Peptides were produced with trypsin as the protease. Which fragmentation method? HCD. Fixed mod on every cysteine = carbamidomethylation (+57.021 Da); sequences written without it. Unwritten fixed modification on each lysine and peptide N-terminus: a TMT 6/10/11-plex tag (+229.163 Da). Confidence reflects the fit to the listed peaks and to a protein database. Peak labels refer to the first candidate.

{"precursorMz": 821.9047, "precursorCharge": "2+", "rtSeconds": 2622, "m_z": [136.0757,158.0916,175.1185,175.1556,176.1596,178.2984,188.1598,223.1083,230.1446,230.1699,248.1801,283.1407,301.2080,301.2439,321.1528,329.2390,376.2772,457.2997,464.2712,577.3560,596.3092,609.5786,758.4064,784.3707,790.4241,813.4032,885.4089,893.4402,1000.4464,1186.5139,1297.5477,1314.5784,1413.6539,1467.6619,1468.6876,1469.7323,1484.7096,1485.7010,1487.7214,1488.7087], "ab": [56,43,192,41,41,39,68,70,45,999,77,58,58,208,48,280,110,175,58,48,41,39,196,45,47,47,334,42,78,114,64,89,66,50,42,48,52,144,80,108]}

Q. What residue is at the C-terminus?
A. R, arginine.

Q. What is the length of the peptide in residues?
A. It has 12 residues.

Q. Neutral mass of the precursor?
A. The m/z less the proton mass (1.00728), all multiplied by 2, is 1641.795 Da.

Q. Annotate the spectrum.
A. 136.08 = Imm-Y | 158.09 = y1-17 | 175.12 = y1 | 230.17 = cleaved tag | 301.24 = a1 | 321.15 = y2-17 | 329.24 = b1 | 457.30 = b2 | 758.41 = b4 | 784.37 = y7 | 813.40 = precursor-17^2+ | 885.41 = y8 | 1000.45 = y9 | 1186.51 = y10 | 1297.55 = y11-17 | 1314.58 = y11 | 1468.69 = b11

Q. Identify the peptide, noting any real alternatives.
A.
1. VQWDTGSTNSYR (0.99)

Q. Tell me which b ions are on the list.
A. b1, b2, b4 and b11.

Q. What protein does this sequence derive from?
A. Putative HERC2-like protein 3 (HERC2P3, Q9BVR0, Homo sapiens), residues 634 to 645; it is shared, with other genes numbering 3.

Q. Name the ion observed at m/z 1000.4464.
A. At m/z 1000.4464: y9, corresponding to the last 9 residues (DTGSTNSYR), charge 1+.